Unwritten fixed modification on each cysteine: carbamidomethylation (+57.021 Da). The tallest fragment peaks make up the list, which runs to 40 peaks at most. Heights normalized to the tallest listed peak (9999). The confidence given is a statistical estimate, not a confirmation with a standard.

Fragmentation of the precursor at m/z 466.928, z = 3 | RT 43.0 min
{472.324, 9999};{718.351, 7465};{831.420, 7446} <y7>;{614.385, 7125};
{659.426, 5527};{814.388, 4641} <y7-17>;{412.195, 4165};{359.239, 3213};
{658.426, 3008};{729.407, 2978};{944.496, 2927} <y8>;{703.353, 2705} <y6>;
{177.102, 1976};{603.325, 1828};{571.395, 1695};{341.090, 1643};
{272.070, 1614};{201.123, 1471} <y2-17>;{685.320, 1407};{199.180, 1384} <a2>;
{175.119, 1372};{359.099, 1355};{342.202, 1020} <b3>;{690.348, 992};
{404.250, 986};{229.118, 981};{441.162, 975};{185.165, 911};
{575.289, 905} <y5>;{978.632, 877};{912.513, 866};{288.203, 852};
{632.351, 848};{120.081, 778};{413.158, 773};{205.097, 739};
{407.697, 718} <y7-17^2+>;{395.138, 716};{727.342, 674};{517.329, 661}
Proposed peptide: LLDLLQQYHGAK [90%]
Monoisotopic mass: 1397.7667 Da
Share of listed intensity explained: 25%
Backbone bonds with an ion: 5 of 11

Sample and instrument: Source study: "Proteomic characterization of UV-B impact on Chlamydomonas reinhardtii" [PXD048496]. Sample species: Chlamydomonas reinhardtii. Sample conditions: material: cells, membrane-enriched pellet; treatment: control (UV-B blocked); time: 16 h; medium: High Salt Medium. Enzyme used for proteolysis: trypsin. Analysis was carried out on Q Exactive HF.